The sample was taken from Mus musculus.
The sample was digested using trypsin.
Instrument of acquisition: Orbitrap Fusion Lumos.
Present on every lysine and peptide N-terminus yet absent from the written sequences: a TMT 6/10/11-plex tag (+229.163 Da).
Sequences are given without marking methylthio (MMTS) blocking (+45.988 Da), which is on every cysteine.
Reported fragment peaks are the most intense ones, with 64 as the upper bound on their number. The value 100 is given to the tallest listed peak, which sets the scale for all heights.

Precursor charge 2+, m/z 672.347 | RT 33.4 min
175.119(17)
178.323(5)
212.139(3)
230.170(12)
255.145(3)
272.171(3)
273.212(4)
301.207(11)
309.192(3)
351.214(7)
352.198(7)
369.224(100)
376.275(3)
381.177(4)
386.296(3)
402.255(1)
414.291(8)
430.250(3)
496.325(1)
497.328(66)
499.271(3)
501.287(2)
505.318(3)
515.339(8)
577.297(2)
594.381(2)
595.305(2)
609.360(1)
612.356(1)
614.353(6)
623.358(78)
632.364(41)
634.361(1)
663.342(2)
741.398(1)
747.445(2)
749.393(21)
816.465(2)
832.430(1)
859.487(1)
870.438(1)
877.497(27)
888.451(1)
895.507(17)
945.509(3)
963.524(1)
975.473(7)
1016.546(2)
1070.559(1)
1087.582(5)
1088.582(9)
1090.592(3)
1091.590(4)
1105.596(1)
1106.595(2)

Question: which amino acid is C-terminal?
Residue: arginine (R).

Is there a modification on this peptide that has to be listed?
Yes, the peptide carries phosphorylation on T3.

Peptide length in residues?
Its length is 10 residues.

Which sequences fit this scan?
ALT(ph)PPADPPR
Estimated probability: 99%

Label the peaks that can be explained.
y(1) = 175.12 | whole tag = 230.17 | y(2)-NH3 = 255.15 | y(2) = 272.17 | a(1) = 273.21 | b(1) = 301.21 | y(3)-H2O = 351.21 | y(3)-NH3 = 352.20 | y(3) = 369.22 | internal-PPAD = 381.18 | a(2) = 386.30 | b(2) = 414.29 | b(3)-H3PO4 = 497.33 | b(3)-H2O = 577.30 | b(4)-H3PO4 = 594.38 | b(3) = 595.31 | p-H3PO4++ = 623.36 | p-H2O++ = 663.34 | y(7) = 749.39 | y(8)-H3PO4 = 832.43 | b(7)-H3PO4 = 877.50 | y(9)-H3PO4 = 945.51 | b(7) = 975.47

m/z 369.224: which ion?
Peak at m/z 369.224, assigned y(3): the last 3 residues (PPR), charge 1+.

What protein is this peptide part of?
PDZ and LIM domain protein 7 (Pdlim7, Q3TJD7), residues 94 to 103.

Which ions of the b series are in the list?
b1, b2, b3 and b7.